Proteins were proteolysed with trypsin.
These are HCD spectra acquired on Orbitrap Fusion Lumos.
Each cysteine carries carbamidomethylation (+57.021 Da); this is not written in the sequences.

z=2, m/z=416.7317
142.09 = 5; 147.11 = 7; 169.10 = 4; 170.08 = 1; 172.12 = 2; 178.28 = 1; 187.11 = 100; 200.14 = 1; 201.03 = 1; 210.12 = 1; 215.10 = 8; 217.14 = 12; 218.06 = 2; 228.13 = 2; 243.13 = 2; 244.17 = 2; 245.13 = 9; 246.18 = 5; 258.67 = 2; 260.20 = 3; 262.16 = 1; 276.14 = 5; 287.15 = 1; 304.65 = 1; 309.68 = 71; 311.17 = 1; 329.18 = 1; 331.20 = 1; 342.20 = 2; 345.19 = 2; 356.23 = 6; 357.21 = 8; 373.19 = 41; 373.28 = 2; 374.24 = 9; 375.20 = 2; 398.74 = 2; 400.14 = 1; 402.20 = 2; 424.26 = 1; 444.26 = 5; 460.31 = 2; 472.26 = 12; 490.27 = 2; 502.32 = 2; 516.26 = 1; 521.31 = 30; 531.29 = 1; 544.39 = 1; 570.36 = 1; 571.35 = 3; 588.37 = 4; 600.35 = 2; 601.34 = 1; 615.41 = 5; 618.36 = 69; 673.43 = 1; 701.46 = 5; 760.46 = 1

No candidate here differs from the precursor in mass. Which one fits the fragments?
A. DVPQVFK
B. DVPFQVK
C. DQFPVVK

The peptide is DVPFQVK (B).

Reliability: confident
Marked peaks: {"147.11": "y1", "187.11": "a2", "200.14": "QV-28 internal", "215.10": "b2", "217.14": "PF-28 internal", "228.13": "QV internal", "245.13": "PF internal", "246.18": "y2", "276.14": "FQ internal", "309.68": "y5^2+", "356.23": "y3-18", "357.21": "y3-17", "373.19": "PFQ internal", "374.24": "y3", "375.20": "FQV internal", "472.26": "VPFQ internal", "521.31": "y4", "601.34": "y5-17", "618.36": "y5"}